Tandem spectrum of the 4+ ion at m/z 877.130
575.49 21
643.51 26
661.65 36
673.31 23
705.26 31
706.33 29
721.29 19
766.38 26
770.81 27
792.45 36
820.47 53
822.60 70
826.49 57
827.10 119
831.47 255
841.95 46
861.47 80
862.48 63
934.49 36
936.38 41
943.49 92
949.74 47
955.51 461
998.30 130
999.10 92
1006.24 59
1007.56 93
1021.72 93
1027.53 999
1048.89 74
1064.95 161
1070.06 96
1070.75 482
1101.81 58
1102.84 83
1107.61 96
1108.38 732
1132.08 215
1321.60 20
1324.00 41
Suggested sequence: IALESEGR[+6.0201]PEEQM[+15.9949]ESDNC[+57.0215]SGGDDDWTHLSSK[+4.0251], 90%
Molecular formula: C134[13C]6H211[2H]4N41O60S2
Backbone bonds with an ion: 8 of 30
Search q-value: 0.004
Neutral mass: 3504.491 Da
Matched peaks:
y27+++	1027.53
y25+++	955.51
y26+++ or y18-H2O++	998.30
y28+++	1070.06
y18++	1007.56
y15++	841.95
b6	643.51
b12++	673.31
y5	575.49
y12	1321.60

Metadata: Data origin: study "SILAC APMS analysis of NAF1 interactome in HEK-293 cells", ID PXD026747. Sample origin: Homo sapiens. The sample: strain: Flp-In T-REx 293; material: cells; time: 3 h induction. Digestion was done with trypsin. Analysis was carried out on LTQ Orbitrap Elite. Fragments were measured at unit resolution, so match them within 0.5 m/z.